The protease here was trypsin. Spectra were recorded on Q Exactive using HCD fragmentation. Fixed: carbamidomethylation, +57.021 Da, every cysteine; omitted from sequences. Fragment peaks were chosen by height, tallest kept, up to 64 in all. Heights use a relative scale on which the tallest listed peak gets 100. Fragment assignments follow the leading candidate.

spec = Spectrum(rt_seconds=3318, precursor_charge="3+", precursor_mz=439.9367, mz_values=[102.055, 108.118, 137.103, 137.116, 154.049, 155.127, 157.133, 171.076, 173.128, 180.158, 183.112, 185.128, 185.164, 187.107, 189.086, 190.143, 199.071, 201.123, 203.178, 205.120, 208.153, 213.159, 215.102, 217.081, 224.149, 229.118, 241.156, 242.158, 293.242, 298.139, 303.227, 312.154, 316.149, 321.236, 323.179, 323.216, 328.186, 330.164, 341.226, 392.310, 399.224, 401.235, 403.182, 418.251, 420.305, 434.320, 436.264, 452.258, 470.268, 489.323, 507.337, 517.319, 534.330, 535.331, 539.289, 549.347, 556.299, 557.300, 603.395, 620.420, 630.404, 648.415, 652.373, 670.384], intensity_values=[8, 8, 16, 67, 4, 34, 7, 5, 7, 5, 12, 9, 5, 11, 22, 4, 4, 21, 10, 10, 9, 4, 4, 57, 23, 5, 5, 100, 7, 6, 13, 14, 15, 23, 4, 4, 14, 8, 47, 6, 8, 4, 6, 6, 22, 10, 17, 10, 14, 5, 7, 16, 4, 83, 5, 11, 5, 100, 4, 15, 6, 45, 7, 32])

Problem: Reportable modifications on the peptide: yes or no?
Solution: Yep: a heavy SILAC label on K1 and a heavy SILAC label on K12.

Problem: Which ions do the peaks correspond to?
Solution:
y1+ +K(+8) 155.127
y2+ +S 242.158
y3+ +V 341.226
y4+ +E 470.268
y5+ +S 557.300
y6+ +L 670.384
b2+ +K(+8)A 208.153
b3+ +L 321.236
b4+ +V 420.305
b5+ +D 535.331
b6+ +I 648.415
y1-H2O+ 137.116
y2-H2O+ 224.149
y3-H2O+ 323.216
y4-H2O+ 452.258
y5-H2O+ 539.289
y6-H2O+ 652.373
b2-H2O+ 190.143
b3-H2O+ 303.227
b5-H2O+ 517.319
b6-H2O+ 630.404
a2+ 180.158
a3+ 293.242
a4+ 392.310
a5+ 507.337
a6+ 620.420
int. AL-CO 157.133
int. LS-CO 173.128
int. LS-H2O 183.112
int. AL 185.128
int. LV-CO 185.164
int. VS 187.107
int. SE-CO 189.086
int. SE-H2O 199.071
int. LS 201.123
int. LV 213.159
int. VD 215.102
int. SE 217.081
int. DI 229.118
int. SEV-H2O 298.139
int. LSE-H2O 312.154
int. SEV 316.149
int. LVD 328.186
int. LSE 330.164
int. ALVD 399.224
int. SEVS 403.182
imm. E 102.055

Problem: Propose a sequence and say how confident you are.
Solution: K(+8)ALVDILSEVSK(+8) (confident)

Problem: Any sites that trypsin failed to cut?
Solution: No missed cleavages.